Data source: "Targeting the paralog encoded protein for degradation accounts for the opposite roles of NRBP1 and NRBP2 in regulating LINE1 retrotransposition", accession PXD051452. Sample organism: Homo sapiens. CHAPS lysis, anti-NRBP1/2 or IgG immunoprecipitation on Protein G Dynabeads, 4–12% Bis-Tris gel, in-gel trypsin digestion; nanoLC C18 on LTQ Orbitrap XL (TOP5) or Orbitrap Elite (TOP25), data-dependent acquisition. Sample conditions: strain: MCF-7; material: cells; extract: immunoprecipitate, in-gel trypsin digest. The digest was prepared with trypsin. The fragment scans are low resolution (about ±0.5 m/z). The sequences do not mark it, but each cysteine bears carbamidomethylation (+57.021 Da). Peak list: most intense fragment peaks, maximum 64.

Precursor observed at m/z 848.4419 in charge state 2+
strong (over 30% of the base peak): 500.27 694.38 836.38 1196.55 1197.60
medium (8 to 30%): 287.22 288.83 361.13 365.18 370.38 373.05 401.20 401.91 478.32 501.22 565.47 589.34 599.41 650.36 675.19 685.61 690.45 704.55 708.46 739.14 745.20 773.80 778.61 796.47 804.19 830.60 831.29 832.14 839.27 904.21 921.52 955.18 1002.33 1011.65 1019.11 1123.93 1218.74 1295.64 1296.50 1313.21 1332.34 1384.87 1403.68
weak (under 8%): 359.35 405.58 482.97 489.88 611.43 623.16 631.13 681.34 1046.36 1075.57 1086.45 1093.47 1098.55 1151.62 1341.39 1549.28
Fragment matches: 365.18 = y3; 478.32 = y4; 565.47 = y5; 694.38 = y6; 921.52 = y9; 1196.55 = y11; 1295.64 = y12; 778.61 = y14 2+; 401.20 = b3; 500.27 = b4; 1002.33 = b9; 1218.74 = b11; 373.05 = a3; 839.27 = precursor-H2O 2+; 501.22 = b4 isotope; 1197.60 = y11 isotope; 1296.50 = y12 isotope
ID: (+26)-NFLVFQGAVESIAM(ox)K, 90%
Mods: an acetaldehyde adduct on the N-terminus and oxidation on M14; Monoisotopic mass: 1694.8702 Da; Matched intensity: 44%; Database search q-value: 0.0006; Protein: Structural maintenance of chromosomes protein 1A (SMC1A, Q14683); Location: 132-146; Measured neutral mass: 1694.869 Da